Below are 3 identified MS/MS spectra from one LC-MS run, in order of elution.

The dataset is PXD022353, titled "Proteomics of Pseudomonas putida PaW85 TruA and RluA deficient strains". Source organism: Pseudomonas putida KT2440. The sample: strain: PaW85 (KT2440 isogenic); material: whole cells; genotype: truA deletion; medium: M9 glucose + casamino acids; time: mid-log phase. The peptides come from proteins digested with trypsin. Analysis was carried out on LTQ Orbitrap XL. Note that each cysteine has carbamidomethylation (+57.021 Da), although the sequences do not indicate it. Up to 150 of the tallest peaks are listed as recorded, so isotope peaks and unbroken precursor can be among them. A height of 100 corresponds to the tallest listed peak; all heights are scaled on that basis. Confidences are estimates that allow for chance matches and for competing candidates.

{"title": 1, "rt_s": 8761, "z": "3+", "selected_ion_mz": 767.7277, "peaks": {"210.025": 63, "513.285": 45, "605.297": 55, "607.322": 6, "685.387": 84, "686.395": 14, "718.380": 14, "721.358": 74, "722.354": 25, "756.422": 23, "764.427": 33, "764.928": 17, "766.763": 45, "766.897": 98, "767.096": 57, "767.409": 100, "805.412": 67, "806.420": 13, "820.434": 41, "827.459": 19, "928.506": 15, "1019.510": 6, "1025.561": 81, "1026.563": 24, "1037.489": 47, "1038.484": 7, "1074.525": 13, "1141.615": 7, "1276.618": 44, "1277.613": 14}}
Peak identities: 685.387 [y6]; 1025.561 [y10]; 1037.489 [b9]; 513.285 [y10^2]; 1276.618 [b12]; 1026.563 [y10 isotope]; 756.422 [y7]; 827.459 [y8]; 928.506 [y9]; 686.395 [y6 isotope]; 1277.613 [b12 isotope]; 1038.484 [b9 isotope]
Top candidate: AMLEPHVQMPAAPTAAPLEQAK
Match probability: 0.90
Chemical formula: C101H165N27O30S2 | Calculated monoisotopic mass: 2300.1657 Da | Intensity explained: 36% | Neutral mass: 2300.161 Da

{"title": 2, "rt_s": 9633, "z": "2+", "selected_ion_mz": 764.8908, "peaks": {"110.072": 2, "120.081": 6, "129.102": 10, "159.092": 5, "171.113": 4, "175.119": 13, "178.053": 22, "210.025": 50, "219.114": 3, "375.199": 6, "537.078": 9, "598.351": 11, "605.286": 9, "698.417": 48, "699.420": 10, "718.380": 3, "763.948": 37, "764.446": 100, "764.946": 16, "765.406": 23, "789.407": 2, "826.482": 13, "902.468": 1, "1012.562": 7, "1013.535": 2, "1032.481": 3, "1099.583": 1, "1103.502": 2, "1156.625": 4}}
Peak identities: 698.417 [y6]; 175.119 [y1]; 826.482 [y7]; 699.420 [y6 isotope]; 1012.562 [y8]; 375.199 [y3]; 159.092 [imm W]; 171.113 [b2]; 1156.625 [y10]; 1099.583 [y9]
Top candidate: LGSDGSWQPLLAER
Match probability: 0.99
Chemical formula: C67H105N19O22 | Calculated monoisotopic mass: 1527.7682 Da | Intensity explained: 26% | Neutral mass: 1527.767 Da

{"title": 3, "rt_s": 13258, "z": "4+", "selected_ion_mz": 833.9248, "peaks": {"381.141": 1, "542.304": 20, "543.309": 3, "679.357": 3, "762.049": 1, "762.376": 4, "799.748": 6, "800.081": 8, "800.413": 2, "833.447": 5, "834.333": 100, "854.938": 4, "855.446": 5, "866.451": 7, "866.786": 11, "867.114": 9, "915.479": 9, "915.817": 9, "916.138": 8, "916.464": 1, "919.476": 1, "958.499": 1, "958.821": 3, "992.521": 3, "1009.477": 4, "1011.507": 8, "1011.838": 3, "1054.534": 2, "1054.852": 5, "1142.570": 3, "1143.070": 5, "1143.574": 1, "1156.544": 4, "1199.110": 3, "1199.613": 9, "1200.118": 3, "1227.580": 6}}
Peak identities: 542.304 [y6]; 916.138 [y26^3]; 800.081 [y23^3 isotope]; 799.748 [y23^3]; 1227.580 [y12]; 1143.070 [y22^2 isotope]; 855.446 [y17^2 isotope]; 1054.852 [y30^3]; 1009.477 [y10]; 1156.544 [y11]; 854.938 [y17^2]; 992.521 [y19^2]; 679.357 [y7]; 1142.570 [y22^2]; 1199.110 [y23^2]; 543.309 [y6 isotope]; 800.413 [y23^3 2nd isotope]; 1143.574 [y22^2 2nd isotope]; 916.464 [y26^3 isotope]; 762.049 [y22^3]
Top candidate: AVEGTEYSVLNDAFKGPTLIAFSNEHPGAAAR
Match probability: 0.90
Chemical formula: C148H226N40O48 | Calculated monoisotopic mass: 3331.6473 Da | Intensity explained: 35% | Neutral mass: 3331.670 Da